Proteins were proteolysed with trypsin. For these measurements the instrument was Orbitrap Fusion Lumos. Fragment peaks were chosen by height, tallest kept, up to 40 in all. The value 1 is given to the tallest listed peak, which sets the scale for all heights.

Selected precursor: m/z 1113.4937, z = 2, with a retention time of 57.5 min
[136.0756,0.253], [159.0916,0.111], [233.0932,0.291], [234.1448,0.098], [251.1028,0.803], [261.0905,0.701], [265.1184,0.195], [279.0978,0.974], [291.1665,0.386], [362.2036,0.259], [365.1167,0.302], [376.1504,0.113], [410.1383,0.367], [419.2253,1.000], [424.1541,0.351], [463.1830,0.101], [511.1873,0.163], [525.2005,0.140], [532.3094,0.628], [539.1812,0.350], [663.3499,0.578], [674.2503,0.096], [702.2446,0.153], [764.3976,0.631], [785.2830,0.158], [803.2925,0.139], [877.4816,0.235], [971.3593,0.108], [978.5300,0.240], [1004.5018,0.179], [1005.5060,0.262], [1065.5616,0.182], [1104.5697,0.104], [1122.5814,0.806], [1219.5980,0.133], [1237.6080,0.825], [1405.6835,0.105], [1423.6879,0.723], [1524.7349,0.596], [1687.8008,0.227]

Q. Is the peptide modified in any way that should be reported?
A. Affirmative: deamidation on N1.

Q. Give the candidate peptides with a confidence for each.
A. N[+0.9840]YMEYTWDGSTLTMLGAGSK
Confidence in the match: 98%

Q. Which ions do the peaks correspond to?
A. {"y2": 234.14, "y3": 291.17, "y4": 362.20, "y5": 419.23, "y6": 532.31, "y7": 663.35, "y8": 764.40, "y9": 877.48, "y10": 978.53, "y11": 1065.56, "y12": 1122.58, "y13": 1237.61, "y14": 1423.69, "y15": 1524.73, "y16": 1687.80, "b2": 279.10, "b3": 410.14, "b4": 539.18, "b5": 702.24, "b6": 803.29, "y12-H2O": 1104.57, "y13-H2O": 1219.60, "y14-H2O": 1405.68, "b2-H2O": 261.09, "b6-H2O": 785.28, "b7-H2O": 971.36, "a2": 251.10, "a4": 511.19, "a5": 674.25, "internal YT": 265.12, "internal YME": 424.15, "internal MEYT": 525.20, "imm. Y": 136.08, "imm. W": 159.09}

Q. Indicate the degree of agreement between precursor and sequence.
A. +3.2 ppm, based on a calculated m/z of 1113.4901.

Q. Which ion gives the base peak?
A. Ion: y5. m/z: 419.2253. Corresponds to the last 5 residues (GAGSK), charge 1+.

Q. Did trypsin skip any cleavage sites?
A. None present.